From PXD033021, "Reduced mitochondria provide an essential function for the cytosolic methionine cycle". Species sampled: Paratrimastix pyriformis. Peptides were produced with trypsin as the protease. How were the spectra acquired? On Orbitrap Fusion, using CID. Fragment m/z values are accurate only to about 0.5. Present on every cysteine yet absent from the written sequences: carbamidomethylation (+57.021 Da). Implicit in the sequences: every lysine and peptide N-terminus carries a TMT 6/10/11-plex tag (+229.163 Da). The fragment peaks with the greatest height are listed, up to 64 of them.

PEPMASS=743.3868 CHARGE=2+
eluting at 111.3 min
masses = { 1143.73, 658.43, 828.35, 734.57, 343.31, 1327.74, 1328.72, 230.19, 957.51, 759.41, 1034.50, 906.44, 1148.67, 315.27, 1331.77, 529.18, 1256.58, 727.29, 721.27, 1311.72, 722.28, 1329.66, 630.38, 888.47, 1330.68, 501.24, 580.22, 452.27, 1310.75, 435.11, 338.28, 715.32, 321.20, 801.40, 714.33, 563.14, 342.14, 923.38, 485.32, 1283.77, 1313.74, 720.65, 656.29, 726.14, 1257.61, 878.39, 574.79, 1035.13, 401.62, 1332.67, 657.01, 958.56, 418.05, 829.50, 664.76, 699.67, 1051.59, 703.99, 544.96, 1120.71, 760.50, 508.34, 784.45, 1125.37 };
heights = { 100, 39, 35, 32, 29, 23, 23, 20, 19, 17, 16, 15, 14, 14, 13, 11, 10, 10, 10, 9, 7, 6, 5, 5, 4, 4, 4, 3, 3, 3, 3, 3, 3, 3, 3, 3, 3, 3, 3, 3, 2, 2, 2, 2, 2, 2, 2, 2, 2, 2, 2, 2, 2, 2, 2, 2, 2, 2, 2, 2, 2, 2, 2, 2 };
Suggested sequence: IWETFQNYR, firm
Mods: only the fixed ones
Formula: C67[13C]4H101N16[15N]O18
Mass error: -1.7 ppm
Intensity explained: 69%
Protein match: Phospholipase B-like (PAPYR_2975, A0ABQ8UNI6)
Stretches of unproven order: none
Assignments: y2 +YR = 338.28 | y3 +N = 452.27 | y4 +Q = 580.22 | y5 +F = 727.29 | y6 +T = 828.35 | y7 +E = 957.51 | y8 +W = 1143.73 | b1 +I = 343.31 | b2 +W = 529.18 | b3 +E = 658.43 | b4 +T = 759.41 | b5 +F = 906.44 | b6 +Q = 1034.50 | b7 +N = 1148.67 | b8 +Y = 1311.72 | y2-17 = 321.20 | y3-17 = 435.11 | b5-18 = 888.47 | a1 = 315.27 | a2 = 501.24 | a3 = 630.38 | a8 = 1283.77 | precursor-18^2 = 734.57 | b4+i = 760.50 | y6+i = 829.50 | y7+i = 958.56